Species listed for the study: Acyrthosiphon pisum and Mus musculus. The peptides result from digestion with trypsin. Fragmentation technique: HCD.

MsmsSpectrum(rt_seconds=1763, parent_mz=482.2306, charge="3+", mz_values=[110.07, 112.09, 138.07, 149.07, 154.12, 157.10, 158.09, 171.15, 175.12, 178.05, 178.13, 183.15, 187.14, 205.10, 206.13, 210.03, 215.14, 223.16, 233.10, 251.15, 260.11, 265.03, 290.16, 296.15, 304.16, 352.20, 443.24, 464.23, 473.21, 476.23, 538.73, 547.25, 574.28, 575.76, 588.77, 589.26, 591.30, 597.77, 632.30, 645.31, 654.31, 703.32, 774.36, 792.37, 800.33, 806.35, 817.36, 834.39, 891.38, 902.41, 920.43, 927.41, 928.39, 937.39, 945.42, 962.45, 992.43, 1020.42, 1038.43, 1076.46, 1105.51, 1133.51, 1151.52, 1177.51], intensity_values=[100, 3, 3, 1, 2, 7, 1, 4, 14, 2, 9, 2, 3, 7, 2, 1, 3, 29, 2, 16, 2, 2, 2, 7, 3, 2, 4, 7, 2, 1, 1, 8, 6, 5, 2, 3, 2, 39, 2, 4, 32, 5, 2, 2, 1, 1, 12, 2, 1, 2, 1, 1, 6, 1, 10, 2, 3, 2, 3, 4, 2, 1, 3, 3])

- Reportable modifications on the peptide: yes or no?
  No modifications to list.

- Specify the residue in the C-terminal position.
  Arginine, R.

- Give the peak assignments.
  * 110.07 = Imm-H
* 112.09 = Imm-R-NH3
* 158.09 = y1-NH3
* 175.12 = y1
* 187.14 = LT-CO internal
* 205.10 = TM-CO internal
* 215.14 = LT internal
* 223.16 = a2
* 233.10 = TM internal
* 251.15 = b2
* 260.11 = MQ internal
* 296.15 = y4 2+
* 304.16 = y2
* 352.20 = b3
* 443.24 = y3-NH3
* 473.21 = y7-NH3 2+
* 476.23 = precursor-H2O 3+
* 538.73 = y8-NH3 2+
* 547.25 = y8 2+
* 574.28 = y4-NH3
* 588.77 = y9-H2O 2+
* 589.26 = y9-NH3 2+
* 591.30 = y4
* 597.77 = y9 2+
* 645.31 = y10-H2O 2+
* 654.31 = y10 2+
* 703.32 = y5-NH3
* 817.36 = y6-NH3
* 834.39 = y6
* 945.42 = y7-NH3
* 962.45 = y7
* 1076.46 = y8-NH3
* 1177.51 = y9-NH3

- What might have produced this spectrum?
    HLTMQNEMRER, very strong, 99%

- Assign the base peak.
  At m/z 110.07: Imm-H, corresponding to the immonium ion of histidine.

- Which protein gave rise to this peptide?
  Plasminogen receptor (KT) (Plgrkt, Q9D3P8, Mus musculus), residues 31 to 41.

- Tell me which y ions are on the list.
  y1, y2, y4, y6, y7, y8, y9 and y10.